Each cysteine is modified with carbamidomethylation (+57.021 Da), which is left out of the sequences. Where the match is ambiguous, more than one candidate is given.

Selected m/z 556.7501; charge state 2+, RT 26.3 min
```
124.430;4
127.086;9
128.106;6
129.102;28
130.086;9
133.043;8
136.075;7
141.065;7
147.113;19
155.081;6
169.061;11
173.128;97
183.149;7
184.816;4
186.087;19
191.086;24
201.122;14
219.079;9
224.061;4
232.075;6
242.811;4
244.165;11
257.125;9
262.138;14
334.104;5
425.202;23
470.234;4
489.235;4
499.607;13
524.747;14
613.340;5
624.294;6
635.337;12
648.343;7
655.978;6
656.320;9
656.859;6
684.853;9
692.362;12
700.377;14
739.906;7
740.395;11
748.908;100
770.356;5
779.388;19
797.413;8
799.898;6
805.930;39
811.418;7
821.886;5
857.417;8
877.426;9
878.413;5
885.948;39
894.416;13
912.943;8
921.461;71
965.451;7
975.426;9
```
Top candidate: M(ox)ADSGPIYDK 0.99
Elemental formula: C47H73N11O18S
Monoisotopic mass: 1111.4856 Da
Mass error: +0.1 ppm
Taxon: Homo sapiens
Cleavage: one end was not made by the enzyme
Order taken from the database: P6-I7
Fragment annotation: y1-H2O 129.102; y1-NH3 130.086; imm(Y) 136.075; y1 147.113; b2-CH4SO 155.081; a2 191.086; b2 219.079; y2 262.138; b3 334.104; y3 425.202; int. PIYD 489.235; precursor-CH4SO++ 524.747; b7-CH4SO 624.294; y5 635.337; y6 692.362; y7 779.388; y8 894.416; y9 965.451

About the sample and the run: Sample from Homo sapiens. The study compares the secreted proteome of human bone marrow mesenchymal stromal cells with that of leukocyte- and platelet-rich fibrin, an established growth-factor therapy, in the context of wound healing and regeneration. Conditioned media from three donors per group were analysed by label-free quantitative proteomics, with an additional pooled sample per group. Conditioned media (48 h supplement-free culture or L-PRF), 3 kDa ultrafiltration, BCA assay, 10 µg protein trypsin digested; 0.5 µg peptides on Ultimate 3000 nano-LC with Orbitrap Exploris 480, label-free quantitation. Recorded for this sample: material: L-PRF conditioned medium; extract: conditioned medium, 3 kDa ultrafiltration. The peptides result from digestion with trypsin. Method used for fragmentation: HCD.